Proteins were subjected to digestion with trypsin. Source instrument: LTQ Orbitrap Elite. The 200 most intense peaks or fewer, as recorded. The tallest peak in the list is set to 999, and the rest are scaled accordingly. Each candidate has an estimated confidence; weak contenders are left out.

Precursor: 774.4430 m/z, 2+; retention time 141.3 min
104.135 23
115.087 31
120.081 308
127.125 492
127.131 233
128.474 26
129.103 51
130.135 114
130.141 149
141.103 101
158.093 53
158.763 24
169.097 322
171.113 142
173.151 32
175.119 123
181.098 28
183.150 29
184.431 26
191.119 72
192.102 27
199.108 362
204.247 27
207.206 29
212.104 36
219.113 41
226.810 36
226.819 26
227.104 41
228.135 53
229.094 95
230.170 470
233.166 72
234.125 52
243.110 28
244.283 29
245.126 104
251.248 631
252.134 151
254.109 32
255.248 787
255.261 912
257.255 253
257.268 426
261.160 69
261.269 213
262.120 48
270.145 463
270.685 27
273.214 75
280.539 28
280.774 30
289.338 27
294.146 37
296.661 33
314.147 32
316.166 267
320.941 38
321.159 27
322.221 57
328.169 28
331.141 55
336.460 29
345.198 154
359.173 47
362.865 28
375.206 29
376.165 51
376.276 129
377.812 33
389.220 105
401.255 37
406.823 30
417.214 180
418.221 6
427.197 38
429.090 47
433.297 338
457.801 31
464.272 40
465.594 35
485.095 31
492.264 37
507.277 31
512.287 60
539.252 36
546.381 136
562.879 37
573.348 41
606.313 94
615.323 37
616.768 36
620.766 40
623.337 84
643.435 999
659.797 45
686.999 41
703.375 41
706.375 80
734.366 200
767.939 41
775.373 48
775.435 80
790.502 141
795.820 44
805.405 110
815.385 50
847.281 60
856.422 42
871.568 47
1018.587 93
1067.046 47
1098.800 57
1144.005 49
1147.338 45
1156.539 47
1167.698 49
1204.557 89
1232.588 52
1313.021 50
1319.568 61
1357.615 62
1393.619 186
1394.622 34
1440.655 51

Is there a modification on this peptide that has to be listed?
Yes. On the peptide: a TMT 6/10/11-plex tag on K12.

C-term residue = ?
Residue: lysine (K).

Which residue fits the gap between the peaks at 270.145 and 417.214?
The difference is 147.069, which corresponds to phenylalanine (F), residue mass 147.068.

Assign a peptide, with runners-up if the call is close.
TPAFLNNFPLGK(tmt)
Est. probability: 99%

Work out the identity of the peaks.
120.081 imm(F); 127.125 reporter ion; 127.131 reporter ion; 130.135 reporter ion; 130.141 reporter ion; 171.113 a2; 181.098 b2-H2O; 199.108 b2; 230.170 whole tag; 252.134 b3-H2O; 270.145 b3; 316.166 internal-PAF; 359.173 internal-NFP; 375.206 internal-FLN; 376.276 y1; 389.220 a4; 417.214 b4; 433.297 y2; 512.287 b5-H2O; 546.381 y3; 643.435 y4; 790.502 y5; 1018.587 y7

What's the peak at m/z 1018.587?
m/z 1018.587 is labelled y7, which refers to the last 7 residues (NNFPLGK), charge 1+.